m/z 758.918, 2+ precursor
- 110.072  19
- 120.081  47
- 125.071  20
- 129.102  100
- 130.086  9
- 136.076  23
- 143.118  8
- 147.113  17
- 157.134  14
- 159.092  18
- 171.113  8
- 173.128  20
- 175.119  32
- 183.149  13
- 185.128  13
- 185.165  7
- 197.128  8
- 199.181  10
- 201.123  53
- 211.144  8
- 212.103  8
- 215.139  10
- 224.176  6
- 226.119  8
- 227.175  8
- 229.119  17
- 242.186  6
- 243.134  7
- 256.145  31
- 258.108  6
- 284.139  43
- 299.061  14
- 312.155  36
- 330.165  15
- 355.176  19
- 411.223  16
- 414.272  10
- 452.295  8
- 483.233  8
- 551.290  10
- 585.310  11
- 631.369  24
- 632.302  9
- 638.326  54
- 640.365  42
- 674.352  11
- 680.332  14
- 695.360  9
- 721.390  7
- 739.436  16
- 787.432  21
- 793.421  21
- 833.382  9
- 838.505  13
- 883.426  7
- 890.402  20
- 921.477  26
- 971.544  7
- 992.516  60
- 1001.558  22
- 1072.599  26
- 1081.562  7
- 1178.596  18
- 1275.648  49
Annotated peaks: {"992.52": "y8", "638.33": "y10(2+)", "1275.65": "y10", "120.08": "imm F", "175.12": "y1", "921.48": "y7", "793.42": "y6", "355.18": "internal PWA", "159.09": "imm W", "1178.60": "y9", "680.33": "y5", "551.29": "y4", "483.23": "internal PWAQ", "224.18": "b2-H2O", "242.19": "b2"}
Possible peptides:
1. KLPWAQIEQFTR [99%]
Chemical formula: C71H109N19O18; Theoretical neutral mass: 1515.8198 Da; Matched intensity: 31%; Bond coverage: 8 of 11; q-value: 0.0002; Stretches of unproven order: K1-L2, Q9-T11

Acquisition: Protease: trypsin. The instrument used was Q Exactive.